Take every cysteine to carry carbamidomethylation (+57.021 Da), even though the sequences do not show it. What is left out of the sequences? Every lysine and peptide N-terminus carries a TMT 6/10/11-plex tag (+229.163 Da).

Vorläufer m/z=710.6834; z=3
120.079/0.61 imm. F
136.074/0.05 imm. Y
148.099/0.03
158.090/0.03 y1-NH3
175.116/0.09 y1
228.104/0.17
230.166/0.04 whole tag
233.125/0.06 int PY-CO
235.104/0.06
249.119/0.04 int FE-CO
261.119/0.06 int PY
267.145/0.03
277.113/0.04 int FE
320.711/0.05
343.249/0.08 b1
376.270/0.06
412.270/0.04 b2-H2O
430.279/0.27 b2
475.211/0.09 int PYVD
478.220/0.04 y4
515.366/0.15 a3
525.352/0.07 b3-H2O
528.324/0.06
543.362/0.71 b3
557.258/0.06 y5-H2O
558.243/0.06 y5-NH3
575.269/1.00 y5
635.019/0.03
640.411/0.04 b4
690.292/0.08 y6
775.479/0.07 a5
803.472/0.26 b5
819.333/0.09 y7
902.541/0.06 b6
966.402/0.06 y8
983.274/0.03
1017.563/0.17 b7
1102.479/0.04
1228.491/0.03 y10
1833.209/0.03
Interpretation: ISIPYVDFFEDPSSER
Reliability: 0.99
PTMs: only the fixed ones; Molecular formula: C95[13C]4H145N20[15N]O31; Calculated mass: 2129.0520 Da; Share of listed intensity explained: 89%; Bond coverage: 13 of 15; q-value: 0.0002; Measured neutral mass: 2129.028 Da; Residues the ladder does not order: S13-E15

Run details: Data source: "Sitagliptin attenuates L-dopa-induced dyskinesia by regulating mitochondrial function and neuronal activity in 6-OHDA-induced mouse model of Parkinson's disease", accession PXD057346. The sample was sourced from Mus musculus. Sample conditions: run type: fraction series; material: striatum; mixed conditions: vehicle + L-dopa and sitagliptin + L-dopa; fraction: fraction 05. The digesting enzyme was trypsin. Fragmentation was carried out by HCD, with Orbitrap Exploris 240 as the instrument.